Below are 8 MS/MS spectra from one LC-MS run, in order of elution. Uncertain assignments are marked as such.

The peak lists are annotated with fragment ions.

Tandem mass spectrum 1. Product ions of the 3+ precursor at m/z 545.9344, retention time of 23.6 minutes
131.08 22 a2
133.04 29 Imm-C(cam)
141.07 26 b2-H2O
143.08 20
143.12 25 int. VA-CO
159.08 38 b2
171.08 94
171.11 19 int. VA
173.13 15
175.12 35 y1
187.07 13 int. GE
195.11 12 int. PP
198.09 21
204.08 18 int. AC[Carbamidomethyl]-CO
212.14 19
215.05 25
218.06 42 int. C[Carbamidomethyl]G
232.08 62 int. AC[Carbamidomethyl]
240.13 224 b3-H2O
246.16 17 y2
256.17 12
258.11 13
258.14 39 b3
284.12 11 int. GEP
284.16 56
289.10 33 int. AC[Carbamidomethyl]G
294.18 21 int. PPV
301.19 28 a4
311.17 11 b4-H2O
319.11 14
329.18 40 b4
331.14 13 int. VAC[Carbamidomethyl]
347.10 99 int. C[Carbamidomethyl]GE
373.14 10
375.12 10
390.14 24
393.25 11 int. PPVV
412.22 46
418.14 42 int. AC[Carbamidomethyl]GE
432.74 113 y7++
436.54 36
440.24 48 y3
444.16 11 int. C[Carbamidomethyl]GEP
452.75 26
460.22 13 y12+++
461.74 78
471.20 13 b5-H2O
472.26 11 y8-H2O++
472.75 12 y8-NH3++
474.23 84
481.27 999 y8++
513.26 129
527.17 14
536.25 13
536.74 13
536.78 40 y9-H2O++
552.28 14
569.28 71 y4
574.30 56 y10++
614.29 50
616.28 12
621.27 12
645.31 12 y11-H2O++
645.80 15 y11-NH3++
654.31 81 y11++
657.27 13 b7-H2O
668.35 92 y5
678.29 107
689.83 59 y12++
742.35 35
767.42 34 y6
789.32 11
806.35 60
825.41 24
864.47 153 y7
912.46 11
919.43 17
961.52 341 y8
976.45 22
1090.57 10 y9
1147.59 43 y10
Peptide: GTVAC[Carbamidomethyl]GEPPVVEH[Carbamidomethyl]AR
How sure: strong, 90%
Other contenders: none found
Precursor mass error: -1.3 ppm | Matched intensity: 73% | Cleavages seen: 13 of 14 | Source protein: Aggrecan core protein (ACAN, P16112)

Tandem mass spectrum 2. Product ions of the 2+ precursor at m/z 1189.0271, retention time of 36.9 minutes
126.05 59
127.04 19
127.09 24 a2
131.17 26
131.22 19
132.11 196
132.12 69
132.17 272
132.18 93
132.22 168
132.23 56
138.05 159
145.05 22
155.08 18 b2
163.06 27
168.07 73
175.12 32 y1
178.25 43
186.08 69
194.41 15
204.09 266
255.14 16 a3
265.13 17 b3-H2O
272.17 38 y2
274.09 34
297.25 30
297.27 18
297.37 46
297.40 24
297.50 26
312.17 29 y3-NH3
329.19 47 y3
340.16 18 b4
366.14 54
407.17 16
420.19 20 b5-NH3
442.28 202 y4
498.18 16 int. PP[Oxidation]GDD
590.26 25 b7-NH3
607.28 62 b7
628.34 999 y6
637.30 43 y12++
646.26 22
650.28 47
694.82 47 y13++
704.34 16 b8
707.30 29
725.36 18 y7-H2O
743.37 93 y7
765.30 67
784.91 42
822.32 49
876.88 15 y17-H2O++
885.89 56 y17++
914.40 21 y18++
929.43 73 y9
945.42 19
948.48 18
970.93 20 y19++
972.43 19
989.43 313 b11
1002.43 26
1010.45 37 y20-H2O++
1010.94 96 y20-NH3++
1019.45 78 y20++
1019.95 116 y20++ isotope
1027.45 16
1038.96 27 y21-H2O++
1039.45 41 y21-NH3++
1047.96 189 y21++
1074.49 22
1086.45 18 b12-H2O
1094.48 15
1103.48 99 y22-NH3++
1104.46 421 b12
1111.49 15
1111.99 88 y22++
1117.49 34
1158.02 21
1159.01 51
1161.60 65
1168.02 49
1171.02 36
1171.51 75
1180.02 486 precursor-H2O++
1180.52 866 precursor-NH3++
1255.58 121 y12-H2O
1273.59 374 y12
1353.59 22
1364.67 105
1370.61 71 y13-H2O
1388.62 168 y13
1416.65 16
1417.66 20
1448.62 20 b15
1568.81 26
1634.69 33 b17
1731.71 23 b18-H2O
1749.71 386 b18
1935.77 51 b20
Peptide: GPQGPP[Oxidation]GPP[Oxidation]GDDGMRGEDGEIGPR
How sure: moderate, 75%
Other contenders: none found

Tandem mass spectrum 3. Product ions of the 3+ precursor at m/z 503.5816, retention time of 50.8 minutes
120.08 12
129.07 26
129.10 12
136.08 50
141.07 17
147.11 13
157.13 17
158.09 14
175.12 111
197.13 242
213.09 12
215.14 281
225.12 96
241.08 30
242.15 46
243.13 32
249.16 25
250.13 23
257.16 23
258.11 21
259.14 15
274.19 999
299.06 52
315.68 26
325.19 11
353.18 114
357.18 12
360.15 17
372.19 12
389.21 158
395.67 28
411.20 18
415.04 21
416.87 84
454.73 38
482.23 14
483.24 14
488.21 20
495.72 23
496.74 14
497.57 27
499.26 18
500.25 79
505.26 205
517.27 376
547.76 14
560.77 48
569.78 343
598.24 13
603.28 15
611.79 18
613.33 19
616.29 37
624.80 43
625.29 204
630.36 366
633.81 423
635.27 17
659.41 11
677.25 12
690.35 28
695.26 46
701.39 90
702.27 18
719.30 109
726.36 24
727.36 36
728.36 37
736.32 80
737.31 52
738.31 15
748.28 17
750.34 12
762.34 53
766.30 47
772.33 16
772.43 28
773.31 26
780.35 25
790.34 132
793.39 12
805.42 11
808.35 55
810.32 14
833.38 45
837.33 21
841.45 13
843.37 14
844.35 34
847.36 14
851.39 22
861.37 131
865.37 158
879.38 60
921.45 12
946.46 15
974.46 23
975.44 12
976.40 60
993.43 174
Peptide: unassigned

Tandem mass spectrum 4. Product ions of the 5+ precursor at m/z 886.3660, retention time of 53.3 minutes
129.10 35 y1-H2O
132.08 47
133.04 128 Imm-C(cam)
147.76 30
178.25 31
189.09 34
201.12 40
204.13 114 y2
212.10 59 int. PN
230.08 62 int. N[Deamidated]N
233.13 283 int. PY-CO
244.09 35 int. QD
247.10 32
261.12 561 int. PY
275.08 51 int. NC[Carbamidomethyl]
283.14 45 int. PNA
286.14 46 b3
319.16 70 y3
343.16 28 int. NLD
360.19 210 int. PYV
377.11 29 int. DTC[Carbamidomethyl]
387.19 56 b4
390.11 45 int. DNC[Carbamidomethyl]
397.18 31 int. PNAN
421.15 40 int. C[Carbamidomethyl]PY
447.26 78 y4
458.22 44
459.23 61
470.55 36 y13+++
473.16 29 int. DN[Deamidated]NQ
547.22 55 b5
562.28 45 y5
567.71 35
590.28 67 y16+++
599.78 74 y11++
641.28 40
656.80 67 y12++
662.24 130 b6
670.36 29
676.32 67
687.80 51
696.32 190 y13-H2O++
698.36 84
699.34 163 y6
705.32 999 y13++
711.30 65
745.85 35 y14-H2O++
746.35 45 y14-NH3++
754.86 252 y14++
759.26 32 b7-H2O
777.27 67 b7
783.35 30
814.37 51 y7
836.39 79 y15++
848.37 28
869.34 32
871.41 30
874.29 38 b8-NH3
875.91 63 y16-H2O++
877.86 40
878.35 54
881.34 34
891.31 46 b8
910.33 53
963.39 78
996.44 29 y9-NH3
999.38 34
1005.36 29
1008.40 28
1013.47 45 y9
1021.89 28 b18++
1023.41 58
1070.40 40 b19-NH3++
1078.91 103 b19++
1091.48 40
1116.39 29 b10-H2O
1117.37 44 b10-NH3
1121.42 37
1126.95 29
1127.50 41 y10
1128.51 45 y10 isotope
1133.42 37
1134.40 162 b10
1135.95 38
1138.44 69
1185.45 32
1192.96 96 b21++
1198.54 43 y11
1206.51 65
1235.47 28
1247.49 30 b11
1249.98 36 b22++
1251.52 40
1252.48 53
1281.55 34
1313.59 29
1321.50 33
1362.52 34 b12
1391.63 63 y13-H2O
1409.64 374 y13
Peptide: IGDTC[Carbamidomethyl]DN[Deamidated]NQDIDEDGHQNNLDNC[Carbamidomethyl]PYVPNANQADHDKDGK isolated at M+1
How sure: strong, 90%
Other contenders: none found
Matched intensity: 77% | Cleavages seen: 27 of 38 | Source protein: Thrombospondin-1 (THBS1, P07996)

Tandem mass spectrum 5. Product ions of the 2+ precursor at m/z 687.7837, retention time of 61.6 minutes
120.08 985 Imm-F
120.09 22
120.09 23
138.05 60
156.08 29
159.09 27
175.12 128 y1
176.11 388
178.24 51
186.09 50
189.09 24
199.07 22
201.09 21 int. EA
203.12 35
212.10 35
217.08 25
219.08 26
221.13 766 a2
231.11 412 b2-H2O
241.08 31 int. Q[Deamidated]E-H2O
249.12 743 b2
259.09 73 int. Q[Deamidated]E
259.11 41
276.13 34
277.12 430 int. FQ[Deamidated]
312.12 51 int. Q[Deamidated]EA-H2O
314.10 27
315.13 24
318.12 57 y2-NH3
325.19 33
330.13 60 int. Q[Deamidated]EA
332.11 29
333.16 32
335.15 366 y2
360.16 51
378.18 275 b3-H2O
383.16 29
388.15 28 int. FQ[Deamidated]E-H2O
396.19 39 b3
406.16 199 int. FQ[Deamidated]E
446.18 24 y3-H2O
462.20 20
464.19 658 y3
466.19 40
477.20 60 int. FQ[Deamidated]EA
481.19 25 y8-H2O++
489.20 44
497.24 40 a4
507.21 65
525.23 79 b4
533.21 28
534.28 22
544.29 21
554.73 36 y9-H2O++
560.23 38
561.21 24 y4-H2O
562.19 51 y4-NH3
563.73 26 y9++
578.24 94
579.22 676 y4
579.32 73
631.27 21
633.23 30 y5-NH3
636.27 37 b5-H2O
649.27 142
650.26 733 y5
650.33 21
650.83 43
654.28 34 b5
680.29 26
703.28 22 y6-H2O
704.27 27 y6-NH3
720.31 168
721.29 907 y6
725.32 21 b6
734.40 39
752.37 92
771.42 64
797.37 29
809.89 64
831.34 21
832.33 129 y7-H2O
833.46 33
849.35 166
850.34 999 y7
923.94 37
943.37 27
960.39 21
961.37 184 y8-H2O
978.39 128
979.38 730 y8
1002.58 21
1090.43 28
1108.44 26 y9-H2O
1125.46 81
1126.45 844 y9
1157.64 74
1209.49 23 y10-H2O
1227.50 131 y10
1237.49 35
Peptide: FTFQ[Deamidated]EAAN[Deamidated]EC[Carbamidomethyl]R
How sure: very strong, 99%
Other contenders: none found
Precursor mass error: -2.1 ppm | Matched intensity: 79% | Cleavages seen: 10 of 10 | Source protein: Aggrecan core protein (ACAN, P16112)

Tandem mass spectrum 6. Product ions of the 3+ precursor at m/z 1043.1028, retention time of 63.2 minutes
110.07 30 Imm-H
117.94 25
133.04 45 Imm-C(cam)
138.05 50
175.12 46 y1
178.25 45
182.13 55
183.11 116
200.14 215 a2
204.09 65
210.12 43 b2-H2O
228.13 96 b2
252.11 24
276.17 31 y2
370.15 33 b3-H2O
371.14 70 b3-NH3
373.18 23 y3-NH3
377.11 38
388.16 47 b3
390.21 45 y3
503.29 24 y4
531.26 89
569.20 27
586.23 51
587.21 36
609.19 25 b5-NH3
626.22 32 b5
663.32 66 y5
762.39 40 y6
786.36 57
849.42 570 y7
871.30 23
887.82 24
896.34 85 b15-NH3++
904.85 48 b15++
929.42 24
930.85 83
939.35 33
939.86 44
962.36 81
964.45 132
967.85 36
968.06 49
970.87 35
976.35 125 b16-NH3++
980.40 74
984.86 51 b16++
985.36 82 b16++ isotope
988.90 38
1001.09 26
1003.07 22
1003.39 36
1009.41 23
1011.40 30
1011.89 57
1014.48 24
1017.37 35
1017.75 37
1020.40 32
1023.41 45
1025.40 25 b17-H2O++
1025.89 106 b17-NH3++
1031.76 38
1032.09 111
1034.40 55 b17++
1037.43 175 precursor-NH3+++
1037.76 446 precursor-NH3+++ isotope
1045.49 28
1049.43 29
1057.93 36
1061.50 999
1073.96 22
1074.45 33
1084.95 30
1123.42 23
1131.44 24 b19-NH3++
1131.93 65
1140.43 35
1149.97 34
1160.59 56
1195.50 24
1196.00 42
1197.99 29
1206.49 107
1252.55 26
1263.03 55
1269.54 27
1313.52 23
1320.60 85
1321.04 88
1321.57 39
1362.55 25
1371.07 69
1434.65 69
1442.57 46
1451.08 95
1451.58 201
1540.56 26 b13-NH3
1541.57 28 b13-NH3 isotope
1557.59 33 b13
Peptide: QVC[Carbamidomethyl]TDINEC[Carbamidomethyl]ETGQHNC[Carbamidomethyl]VPNSVC[Carbamidomethyl]INTR and a sodium ion in place of a proton (+21.982 Da), position not fixed by the fragments
How sure: strong, 90%
Other contenders: none found
Source protein: Cartilage oligomeric matrix protein (COMP, P49747)

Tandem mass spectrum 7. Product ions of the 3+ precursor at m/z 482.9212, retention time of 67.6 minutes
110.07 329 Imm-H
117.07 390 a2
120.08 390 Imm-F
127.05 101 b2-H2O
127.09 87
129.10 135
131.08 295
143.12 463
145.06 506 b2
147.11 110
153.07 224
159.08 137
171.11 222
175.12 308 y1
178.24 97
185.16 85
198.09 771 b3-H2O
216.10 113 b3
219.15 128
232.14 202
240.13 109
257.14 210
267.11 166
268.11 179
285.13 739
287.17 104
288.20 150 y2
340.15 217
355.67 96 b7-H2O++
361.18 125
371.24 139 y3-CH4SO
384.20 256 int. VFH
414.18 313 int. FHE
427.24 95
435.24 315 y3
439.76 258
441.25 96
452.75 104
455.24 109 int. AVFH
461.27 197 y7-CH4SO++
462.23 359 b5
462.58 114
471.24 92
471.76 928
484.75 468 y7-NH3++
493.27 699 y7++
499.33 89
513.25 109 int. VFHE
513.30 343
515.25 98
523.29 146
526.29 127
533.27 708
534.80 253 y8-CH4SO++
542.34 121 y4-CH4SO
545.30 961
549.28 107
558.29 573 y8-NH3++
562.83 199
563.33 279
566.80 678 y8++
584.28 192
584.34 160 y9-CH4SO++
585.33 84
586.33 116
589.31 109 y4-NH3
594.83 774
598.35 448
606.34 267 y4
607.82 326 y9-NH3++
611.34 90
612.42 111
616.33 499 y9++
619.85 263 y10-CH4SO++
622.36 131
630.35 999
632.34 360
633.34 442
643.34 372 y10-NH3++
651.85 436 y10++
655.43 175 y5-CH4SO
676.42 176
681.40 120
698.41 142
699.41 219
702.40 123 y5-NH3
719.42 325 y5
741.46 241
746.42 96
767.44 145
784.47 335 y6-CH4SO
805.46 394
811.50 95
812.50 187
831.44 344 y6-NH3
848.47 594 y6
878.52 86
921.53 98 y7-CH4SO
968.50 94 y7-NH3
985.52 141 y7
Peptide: GSAVFHEIK[Carbamyl]M[Oxidation]LR
How sure: strong, 85%
Other contenders: none found
Precursor mass error: -2.2 ppm | Matched intensity: 46% | Cleavages seen: 10 of 11 | Source protein: Cartilage intermediate layer protein 1 (CILP, O75339)

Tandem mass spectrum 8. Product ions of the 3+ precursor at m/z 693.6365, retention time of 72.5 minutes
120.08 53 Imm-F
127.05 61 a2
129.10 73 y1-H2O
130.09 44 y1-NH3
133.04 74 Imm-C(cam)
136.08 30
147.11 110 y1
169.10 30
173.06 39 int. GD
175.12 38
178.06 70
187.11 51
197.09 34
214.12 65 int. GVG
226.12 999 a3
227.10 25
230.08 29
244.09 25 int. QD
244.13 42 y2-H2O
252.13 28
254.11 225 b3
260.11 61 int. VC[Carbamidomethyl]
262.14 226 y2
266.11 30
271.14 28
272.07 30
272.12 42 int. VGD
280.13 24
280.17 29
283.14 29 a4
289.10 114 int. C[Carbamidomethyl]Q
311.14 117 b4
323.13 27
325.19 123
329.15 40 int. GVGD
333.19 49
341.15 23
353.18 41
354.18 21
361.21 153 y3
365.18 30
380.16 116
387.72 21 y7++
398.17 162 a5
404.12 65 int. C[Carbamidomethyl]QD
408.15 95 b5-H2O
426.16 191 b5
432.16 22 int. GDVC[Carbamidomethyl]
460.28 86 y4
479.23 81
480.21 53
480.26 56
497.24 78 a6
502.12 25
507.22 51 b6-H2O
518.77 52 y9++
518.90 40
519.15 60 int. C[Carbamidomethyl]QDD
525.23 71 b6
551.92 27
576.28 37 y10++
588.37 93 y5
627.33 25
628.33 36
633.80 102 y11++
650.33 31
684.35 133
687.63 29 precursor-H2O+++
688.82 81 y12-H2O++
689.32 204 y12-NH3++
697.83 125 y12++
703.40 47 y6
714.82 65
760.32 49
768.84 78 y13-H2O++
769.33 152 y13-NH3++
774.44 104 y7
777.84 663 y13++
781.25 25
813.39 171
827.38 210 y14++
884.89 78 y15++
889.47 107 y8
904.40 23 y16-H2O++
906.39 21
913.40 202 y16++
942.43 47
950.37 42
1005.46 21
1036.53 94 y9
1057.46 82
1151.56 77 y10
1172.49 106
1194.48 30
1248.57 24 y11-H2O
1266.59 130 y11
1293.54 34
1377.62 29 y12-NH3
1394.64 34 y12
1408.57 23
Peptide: D[Dehydrated]GVGDVC[Carbamidomethyl]QDDFDADKVVDK
How sure: weak, 50%
Other contenders: DGVGD[Dehydrated]VC[Carbamidomethyl]QDDFDADKVVDK, very weak, 30%
Same sequence; the site is what is uncertain.

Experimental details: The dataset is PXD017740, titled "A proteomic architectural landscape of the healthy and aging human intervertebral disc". Organism: Homo sapiens. Recorded for this sample: material: intervertebral disc; extract: 4M guanidine hydrochloride extract, tryptic peptides; fraction: high pH reversed-phase fraction 2. Proteins were digested with trypsin. Tandem mass spectra were obtained on Orbitrap Fusion Lumos by means of HCD fragmentation.